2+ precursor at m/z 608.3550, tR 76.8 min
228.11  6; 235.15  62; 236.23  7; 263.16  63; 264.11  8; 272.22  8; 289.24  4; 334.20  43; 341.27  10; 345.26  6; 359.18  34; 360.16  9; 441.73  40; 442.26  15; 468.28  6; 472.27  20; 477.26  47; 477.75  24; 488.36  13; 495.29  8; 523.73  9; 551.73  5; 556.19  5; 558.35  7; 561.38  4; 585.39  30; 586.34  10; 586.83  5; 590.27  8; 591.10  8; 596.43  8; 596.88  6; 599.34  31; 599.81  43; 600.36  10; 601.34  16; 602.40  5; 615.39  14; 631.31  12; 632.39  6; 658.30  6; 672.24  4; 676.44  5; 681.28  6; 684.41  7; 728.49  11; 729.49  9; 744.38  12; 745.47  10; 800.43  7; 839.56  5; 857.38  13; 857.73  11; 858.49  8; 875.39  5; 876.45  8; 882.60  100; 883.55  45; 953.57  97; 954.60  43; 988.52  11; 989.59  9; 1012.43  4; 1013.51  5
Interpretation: YVAPTVILSPR
How sure: 99%
Formula: C57H94N14O15; Precursor mass error: -5.6 ppm; Intensity explained: 68%; Cleavages seen: 7 of 10; Protein: Aldehyde dehydrogenase (AB1Y20_007658, A0AB34IY75); Protein positions: 309-319; Protein's organism: Prymnesium parvum; Measured neutral mass: 1214.695 Da; Order not fixed by the main ion series: Y1-V2, P4-T5, P10-R11
Fragment annotation:
y2 272.22
y3 359.18
y4 472.27
y5 585.39
y6 684.41
y8 882.60
y8(2+) 441.73
y9 953.57
y9(2+) 477.26
b2 263.16
b3 334.20
b6 631.31
b7 744.38
b8 857.38
y3-18 341.27
b8-18 839.56
a2 235.15
p-18(2+) 599.81
y3 M+1 360.16
y5 M+1 586.34
b6 M+1 632.39
y8 M+1 883.55
y9 M+1 954.60

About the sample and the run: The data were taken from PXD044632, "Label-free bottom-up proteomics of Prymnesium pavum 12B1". The sample analysed here came from Prymnesium parvum. Proteins were digested with trypsin. MS/MS on Orbitrap Fusion, fragmentation by CID. Fragment m/z values are accurate only to about 0.5.